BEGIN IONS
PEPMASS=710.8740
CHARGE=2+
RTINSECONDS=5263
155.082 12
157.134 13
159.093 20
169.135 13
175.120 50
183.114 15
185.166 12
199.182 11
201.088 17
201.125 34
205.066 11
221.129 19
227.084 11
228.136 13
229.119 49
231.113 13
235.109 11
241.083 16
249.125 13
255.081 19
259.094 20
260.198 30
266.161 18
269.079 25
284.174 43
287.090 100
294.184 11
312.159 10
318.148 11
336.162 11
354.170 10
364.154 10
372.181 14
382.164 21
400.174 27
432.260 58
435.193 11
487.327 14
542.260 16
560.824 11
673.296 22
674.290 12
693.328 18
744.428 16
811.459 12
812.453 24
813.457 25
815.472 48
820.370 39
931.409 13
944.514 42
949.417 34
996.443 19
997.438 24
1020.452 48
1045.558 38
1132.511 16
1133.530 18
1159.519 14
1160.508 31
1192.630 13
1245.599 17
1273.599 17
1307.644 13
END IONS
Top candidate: LDFTEAQENIIK (very high)
PTMs: none
Elemental formula: C63H101N15O22
Mass error: +6.3 ppm
Explained intensity: 22%
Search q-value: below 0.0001
Protein match: Kinesin-like protein 14A (100145908, A1E130)
Protein positions: 236-247
Precursor neutral mass: 1419.733 Da
What each peak is: {"a2": 201.13, "b2": 229.12, "y2": 260.20, "internal DFT": 364.15, "y4": 487.33, "y6": 744.43, "y7": 815.47, "y8": 944.51, "y9": 1045.56, "y10": 1192.63, "y11": 1307.64}

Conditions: Derived from Bombyx mori. Sample conditions: material: whole animal; time: egg, freshly laid (white); stage: egg. The proteins had been digested by trypsin. Tandem mass spectra were obtained on Orbitrap Exploris 480 by means of HCD fragmentation.